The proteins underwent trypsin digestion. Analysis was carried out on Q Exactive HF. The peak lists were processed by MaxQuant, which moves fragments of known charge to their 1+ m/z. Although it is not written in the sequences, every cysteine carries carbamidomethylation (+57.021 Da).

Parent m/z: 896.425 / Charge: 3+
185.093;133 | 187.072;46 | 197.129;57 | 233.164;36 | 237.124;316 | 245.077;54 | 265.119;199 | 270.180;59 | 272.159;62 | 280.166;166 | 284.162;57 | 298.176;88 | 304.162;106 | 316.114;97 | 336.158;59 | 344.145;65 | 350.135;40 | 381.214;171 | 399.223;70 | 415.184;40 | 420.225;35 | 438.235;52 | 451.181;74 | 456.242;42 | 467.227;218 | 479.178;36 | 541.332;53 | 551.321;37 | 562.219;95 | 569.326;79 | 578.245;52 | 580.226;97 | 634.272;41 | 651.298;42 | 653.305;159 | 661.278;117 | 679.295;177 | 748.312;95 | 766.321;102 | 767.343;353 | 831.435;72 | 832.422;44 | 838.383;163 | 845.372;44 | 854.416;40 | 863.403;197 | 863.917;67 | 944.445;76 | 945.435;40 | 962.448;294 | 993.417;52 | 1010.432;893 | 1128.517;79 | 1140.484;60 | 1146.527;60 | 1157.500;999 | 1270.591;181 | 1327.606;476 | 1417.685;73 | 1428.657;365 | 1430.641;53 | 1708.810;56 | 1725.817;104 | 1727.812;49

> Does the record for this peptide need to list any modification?
None.

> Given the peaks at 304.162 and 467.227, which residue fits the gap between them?
The separation is 163.065, consistent with tyrosine (Y) at residue mass 163.063.

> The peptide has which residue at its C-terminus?
R, that is, arginine.

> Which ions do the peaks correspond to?
int SP at 185.09, int AD at 187.07, int PV at 197.13, a_2 at 237.12, int DE at 245.08, b_2 at 265.12, int ITG at 272.16, int PSI-H2O at 280.17, int VSP at 284.16, int PSI at 298.18, y_2 at 304.16, int ADE at 316.11, b_3 at 336.16, int DEV at 344.15, int YAD at 350.14, int SPVP at 381.21, int PSIT at 399.22, int ADEV at 415.18, b_4 at 451.18, int PSITG at 456.24, y_3 at 467.23, int YADE at 479.18, b_5-H2O at 562.22, int PSITGL at 569.33, b_5 at 580.23, a_6 at 651.30, y_4 at 653.31, b_6-H2O at 661.28, b_6 at 679.30, b_7-H2O at 748.31, b_7 at 766.32, y_5 at 767.34, y_6 at 838.38, b_8-H2O at 845.37, y_15-H2O(2+) at 854.42, b_9-H2O at 944.45, b_9 at 962.45, y_8-NH3 at 993.42, y_8 at 1010.43, b_11-H2O at 1128.52, y_9-NH3 at 1140.48, b_11 at 1146.53, y_9 at 1157.50, y_10 at 1270.59, y_11 at 1327.61, b_14 at 1417.69, y_12 at 1428.66, y_15-NH3 at 1708.81, y_15 at 1725.82

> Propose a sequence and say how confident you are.
TYADEVSPVPSITGLFDGANWYER
Probability correct: 99%